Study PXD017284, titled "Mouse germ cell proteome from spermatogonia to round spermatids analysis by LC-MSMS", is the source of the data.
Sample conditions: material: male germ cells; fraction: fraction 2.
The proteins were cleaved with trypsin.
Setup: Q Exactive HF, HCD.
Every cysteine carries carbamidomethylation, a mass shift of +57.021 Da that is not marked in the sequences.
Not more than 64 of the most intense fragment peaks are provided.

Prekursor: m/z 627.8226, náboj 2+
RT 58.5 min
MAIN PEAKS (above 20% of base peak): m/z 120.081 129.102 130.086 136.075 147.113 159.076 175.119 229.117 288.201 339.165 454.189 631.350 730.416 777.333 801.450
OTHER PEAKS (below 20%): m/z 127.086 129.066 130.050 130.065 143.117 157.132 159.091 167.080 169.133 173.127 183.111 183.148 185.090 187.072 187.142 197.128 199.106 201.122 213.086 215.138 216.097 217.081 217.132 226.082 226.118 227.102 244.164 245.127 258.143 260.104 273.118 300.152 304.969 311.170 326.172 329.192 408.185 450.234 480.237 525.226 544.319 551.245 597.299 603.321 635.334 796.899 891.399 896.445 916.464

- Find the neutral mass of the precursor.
  1253.631 Da, where the mass equals 2 times (m/z − 1.00728).

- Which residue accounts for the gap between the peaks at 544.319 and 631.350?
  Delta = 87.031; match: serine (S) (residue mass 87.032).

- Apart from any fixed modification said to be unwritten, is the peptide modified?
  Yes, the peptide has cyclisation to pyroglutamate on the N-terminus.

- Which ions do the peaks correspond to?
  175.12 -> y1 | 226.08 -> b2 | 258.14 -> int(AVS) | 288.20 -> y2 | 300.15 -> int(LDA) | 311.17 -> a3 | 339.17 -> b3 | 450.23 -> y8-17^2 | 454.19 -> b4 | 525.23 -> b5 | 544.32 -> y4 | 631.35 -> y5 | 730.42 -> y6 | 801.45 -> y7 | 916.46 -> y8

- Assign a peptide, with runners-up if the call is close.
  [Gln->pyro-Glu]-QNLDAVSQQLR
Reliability: 99%

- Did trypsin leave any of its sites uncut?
  No missed sites.